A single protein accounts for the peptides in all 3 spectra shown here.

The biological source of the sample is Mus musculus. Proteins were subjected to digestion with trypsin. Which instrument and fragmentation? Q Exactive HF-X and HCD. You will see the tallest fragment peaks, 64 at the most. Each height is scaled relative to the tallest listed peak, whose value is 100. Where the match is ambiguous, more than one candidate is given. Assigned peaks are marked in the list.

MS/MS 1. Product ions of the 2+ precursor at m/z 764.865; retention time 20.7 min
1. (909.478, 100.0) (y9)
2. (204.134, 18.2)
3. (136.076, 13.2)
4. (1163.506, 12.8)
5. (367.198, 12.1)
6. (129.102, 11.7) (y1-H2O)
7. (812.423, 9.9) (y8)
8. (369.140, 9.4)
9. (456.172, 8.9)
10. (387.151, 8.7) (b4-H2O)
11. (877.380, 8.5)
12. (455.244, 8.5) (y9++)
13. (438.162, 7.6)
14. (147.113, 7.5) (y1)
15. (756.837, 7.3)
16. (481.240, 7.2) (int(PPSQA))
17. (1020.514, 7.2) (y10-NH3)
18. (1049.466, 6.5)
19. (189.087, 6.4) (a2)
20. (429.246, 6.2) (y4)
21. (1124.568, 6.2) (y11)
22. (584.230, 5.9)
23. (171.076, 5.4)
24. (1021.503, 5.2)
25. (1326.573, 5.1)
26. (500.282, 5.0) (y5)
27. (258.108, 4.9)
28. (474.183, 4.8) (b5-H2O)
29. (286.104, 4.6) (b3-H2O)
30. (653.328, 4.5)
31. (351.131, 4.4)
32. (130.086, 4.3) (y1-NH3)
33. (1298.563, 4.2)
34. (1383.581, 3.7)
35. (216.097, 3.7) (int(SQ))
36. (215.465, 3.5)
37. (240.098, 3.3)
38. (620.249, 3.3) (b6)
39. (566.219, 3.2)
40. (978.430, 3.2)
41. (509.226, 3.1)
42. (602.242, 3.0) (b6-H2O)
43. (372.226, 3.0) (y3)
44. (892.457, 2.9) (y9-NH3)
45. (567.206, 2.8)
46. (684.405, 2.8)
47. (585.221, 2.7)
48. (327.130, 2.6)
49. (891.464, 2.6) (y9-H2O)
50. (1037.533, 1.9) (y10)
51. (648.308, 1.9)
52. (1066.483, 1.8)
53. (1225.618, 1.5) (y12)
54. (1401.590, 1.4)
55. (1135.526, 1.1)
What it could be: {"ESSTSQPPSQAGPQK": 0.99}

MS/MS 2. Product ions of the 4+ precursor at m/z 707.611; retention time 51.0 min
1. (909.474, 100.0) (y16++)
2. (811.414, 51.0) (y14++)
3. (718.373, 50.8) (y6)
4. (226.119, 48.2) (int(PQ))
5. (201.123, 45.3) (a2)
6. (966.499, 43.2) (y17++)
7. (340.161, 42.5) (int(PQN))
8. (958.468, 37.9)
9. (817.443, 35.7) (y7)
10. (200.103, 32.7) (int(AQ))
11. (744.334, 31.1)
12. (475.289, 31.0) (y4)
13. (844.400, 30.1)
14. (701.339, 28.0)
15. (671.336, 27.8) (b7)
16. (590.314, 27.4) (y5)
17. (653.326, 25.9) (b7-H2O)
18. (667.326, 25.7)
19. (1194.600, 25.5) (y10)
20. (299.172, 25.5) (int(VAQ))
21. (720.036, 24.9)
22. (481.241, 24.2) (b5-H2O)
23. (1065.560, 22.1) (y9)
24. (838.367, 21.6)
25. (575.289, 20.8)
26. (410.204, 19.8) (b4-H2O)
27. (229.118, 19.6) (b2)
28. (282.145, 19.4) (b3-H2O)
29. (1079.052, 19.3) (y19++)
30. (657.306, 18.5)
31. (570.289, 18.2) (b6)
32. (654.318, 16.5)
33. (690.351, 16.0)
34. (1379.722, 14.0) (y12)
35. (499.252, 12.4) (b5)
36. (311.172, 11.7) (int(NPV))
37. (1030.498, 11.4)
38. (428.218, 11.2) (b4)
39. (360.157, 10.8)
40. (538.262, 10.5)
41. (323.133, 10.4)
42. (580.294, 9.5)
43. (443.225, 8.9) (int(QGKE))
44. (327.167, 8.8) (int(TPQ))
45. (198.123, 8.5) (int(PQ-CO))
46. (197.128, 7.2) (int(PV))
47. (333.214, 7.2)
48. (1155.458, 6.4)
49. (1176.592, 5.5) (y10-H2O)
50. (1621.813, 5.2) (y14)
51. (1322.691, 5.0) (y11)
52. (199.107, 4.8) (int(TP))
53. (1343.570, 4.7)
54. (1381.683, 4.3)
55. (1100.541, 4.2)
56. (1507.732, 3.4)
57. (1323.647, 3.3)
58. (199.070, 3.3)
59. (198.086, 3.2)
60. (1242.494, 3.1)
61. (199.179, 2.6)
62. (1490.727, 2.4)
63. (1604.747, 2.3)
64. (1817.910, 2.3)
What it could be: {"EVAQAATPQNPVNQGKETFVQDSQLK": 0.99}

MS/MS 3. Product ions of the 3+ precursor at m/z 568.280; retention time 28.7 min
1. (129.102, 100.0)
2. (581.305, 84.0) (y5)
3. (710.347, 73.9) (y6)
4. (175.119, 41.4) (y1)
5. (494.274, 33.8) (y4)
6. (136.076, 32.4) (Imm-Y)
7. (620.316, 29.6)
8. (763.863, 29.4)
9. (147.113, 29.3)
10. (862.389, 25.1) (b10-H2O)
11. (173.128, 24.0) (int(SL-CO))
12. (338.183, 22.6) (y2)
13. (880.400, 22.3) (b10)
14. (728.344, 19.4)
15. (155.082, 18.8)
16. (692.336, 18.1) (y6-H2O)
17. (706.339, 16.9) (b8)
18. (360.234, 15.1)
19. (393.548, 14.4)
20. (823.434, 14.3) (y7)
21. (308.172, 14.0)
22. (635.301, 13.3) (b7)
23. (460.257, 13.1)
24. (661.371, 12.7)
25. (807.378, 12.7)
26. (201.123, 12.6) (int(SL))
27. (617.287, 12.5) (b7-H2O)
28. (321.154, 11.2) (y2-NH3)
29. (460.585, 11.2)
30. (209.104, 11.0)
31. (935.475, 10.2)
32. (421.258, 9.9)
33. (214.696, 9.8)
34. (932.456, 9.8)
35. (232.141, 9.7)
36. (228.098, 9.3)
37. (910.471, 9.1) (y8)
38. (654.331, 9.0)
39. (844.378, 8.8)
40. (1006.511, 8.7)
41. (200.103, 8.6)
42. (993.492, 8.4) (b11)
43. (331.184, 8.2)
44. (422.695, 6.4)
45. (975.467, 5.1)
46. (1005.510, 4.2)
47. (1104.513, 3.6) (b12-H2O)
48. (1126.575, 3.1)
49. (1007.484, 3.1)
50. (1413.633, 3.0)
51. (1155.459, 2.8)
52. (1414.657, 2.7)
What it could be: {"KSSTSGSASSLESGVYR": 0.99}

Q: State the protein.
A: G2 and S phase-expressed protein 1 (Gtse1, Q8R080).

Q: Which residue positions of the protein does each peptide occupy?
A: EVAQAATPQNPVNQGKETFVQDSQLK (101-126), ESSTSQPPSQAGPQK (198-212), KSSTSGSASSLESGVYR (309-325).

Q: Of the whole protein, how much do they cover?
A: The covered part amounts to 58 of 741 residues (8%).